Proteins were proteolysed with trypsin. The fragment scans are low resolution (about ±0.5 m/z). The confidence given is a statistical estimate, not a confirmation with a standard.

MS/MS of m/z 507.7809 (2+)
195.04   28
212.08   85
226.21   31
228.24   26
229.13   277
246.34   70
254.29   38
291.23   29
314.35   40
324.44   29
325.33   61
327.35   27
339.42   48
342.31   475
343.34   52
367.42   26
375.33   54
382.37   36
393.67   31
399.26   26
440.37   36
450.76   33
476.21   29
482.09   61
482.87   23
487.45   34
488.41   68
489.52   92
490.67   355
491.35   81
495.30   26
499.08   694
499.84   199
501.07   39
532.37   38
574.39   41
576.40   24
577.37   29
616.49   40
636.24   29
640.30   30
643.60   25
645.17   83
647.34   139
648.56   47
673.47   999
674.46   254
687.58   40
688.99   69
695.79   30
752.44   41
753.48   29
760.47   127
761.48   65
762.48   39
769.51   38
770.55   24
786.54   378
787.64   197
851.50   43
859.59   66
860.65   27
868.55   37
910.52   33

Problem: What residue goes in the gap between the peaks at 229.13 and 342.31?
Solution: The difference is 113.18, which corresponds to leucine or isoleucine (L/I), residue mass 113.08.

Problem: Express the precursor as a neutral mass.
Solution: The calculation (m/z − 1.00728) × 2 returns 1013.547 Da.

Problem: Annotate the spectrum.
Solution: 246.34 y2, 375.33 y3, 488.41 y4, 616.49 y5, 673.47 y6, 786.54 y7, 229.13 b2, 342.31 b3, 399.26 b4, 868.55 b8, 228.24 y2-H2O, 212.08 b2-NH3, 325.33 b3-NH3, 752.44 b7-NH3, 851.50 b8-NH3, 314.35 a3, 499.08 prec-H2O²⁺, 674.46 y6+i, 787.64 y7+i

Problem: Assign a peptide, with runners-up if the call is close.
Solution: NNIGQLEVK
Confidence: firm
Next best: nothing close

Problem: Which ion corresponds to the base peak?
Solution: That's y6 at m/z 673.47, in other words the last 6 residues (GQLEVK), charge 1+.

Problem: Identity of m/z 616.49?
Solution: The peak at m/z 616.49 belongs to y5, i.e. the last 5 residues (QLEVK), charge 1+.

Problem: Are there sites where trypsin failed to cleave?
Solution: The peptide contains none.